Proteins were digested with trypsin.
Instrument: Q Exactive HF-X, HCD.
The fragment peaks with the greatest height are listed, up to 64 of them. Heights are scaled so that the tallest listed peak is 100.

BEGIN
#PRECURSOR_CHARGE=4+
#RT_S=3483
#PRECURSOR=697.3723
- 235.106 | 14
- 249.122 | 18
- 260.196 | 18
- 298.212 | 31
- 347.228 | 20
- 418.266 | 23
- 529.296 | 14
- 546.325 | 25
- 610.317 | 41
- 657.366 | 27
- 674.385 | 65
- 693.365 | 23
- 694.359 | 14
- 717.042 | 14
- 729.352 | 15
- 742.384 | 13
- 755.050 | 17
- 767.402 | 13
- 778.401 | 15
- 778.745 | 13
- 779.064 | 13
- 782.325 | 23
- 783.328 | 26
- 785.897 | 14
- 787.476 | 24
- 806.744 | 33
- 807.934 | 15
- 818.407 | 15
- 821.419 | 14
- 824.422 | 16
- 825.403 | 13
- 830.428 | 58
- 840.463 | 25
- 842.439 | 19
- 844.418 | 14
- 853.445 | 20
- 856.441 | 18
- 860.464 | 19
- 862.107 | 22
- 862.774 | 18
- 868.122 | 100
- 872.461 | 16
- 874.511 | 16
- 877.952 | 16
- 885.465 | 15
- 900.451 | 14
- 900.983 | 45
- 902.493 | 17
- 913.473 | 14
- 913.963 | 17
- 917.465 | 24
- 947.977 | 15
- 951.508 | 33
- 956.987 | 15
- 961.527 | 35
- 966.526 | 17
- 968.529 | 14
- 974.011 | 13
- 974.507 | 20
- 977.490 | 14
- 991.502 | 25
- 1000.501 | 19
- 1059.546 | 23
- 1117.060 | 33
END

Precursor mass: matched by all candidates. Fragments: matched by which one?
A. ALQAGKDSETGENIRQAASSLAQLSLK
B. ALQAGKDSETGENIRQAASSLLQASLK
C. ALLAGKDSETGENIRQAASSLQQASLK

The answer is C. Ion matches (b and y): 5 for A, 7 for B and 25 for C.

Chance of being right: 0.99
Annotated peaks: y25+++ 868.122 | y6 674.385 | y24+++ 830.428 | y17++ 900.983 | y9 961.527 | y18++ 951.508 | y21++ 1117.060 | y23+++ 806.744 | b3 298.212 | y6-NH3 657.366 | y5 546.325 | b20-H2O++ 991.502 | y7 787.476 | y4 418.266 | y20++ 1059.546 | y3 347.228 | b16++ 842.439 | b20++ 1000.501 | y2 260.196 | b17++ 877.952 | y8 874.511 | y16++ 872.461 | b15++ 778.401 | b19-H2O++ 947.977 | b9 885.465 | y15++ 807.934 | b19++ 956.987 | y5-NH3 529.296 | b18++ 913.473